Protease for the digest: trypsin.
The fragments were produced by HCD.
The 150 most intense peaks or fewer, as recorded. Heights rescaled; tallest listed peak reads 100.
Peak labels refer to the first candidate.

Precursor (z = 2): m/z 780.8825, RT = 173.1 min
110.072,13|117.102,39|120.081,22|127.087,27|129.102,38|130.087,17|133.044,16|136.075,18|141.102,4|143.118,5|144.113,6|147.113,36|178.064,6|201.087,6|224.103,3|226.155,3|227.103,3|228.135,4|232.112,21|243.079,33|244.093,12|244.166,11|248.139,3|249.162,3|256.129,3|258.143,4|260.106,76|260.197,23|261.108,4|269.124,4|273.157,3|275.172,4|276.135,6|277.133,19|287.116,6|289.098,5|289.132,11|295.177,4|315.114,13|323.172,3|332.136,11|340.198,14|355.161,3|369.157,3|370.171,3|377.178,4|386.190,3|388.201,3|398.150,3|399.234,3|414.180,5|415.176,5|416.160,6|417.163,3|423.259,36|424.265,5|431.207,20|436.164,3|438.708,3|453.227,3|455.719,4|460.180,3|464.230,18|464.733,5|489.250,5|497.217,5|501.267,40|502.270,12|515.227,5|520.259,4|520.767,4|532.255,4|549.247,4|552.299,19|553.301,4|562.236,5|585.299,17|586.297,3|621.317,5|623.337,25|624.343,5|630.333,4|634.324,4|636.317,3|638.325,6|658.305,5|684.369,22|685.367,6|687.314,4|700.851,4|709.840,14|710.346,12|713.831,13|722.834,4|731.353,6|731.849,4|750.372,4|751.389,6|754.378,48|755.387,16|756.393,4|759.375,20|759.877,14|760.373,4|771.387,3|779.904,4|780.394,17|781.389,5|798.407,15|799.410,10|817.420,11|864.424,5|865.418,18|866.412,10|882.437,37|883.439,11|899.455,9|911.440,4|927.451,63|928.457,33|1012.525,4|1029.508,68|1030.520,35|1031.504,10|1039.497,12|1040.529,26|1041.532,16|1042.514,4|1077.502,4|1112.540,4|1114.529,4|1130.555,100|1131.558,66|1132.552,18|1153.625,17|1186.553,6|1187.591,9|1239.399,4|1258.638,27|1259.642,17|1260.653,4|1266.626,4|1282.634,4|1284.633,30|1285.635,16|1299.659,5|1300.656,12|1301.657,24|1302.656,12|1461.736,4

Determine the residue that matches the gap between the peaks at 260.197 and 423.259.
Between the peaks lies a gap of 163.062, matching tyrosine (Y), for which the residue mass is 163.063.

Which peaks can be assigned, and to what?
147.11 -> y1 +K, 260.20 -> y2 +L, 423.26 -> y3 +Y, 552.30 -> y4 +E, 623.34 -> y5 +A, 754.38 -> y6 +M, 882.44 -> y7 +Q, 1029.51 -> y8 +F, 1130.56 -> y9 +T, 1301.66 -> y10 +K[Carbamyl], 731.35 -> y11^2 +C[Carbamidomethyl], 260.11 -> b2 +VC[Carbamidomethyl], 431.21 -> b3 +K[Carbamyl], 532.26 -> b4 +T, 129.10 -> y1-H2O, 130.09 -> y1-NH3, 864.42 -> y7-H2O, 865.42 -> y7-NH3, 1112.54 -> y9-H2O, 1284.63 -> y10-NH3, 722.83 -> y11-NH3^2, 414.18 -> b3-NH3, 515.23 -> b4-NH3, 232.11 -> a2, 201.09 -> int. AE, 248.14 -> int. FQ-CO, 273.16 -> int. K[Carbamyl]T, 276.14 -> int. FQ, 332.14 -> int. C[Carbamidomethyl]K[Carbamyl], 120.08 -> F immonium, 133.04 -> C(cam) immonium, 136.08 -> Y immonium, 261.11 -> b2 M+1, 424.27 -> y3 M+1, 553.30 -> y4 M+1, 624.34 -> y5 M+1, 731.85 -> y11^2 M+1, 755.39 -> y6 M+1, 756.39 -> y6 M+2, 883.44 -> y7 M+1, 1030.52 -> y8 M+1, 1131.56 -> y9 M+1, 1285.64 -> y10-NH3 M+1, 1302.66 -> y10 M+1

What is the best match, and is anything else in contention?
  VC[Carbamidomethyl]K[Carbamyl]TFQMAEYLK 0.85
  [Carbamyl]-VC[Carbamidomethyl]KTFQMAEYLK 0.10
These differ only in where the modification sits.
Likely co-fragmented peptide: RIEGEVNEILFC[Carbamidomethyl]QLHPEQK [z=3] - 275.17 -> y2, 399.23 -> b3, 501.27 -> y4, 585.30 -> b5, 638.33 -> y5, 684.37 -> b6, 798.41 -> b7, 927.45 -> b8, 1039.50 -> y8, 1153.63 -> b10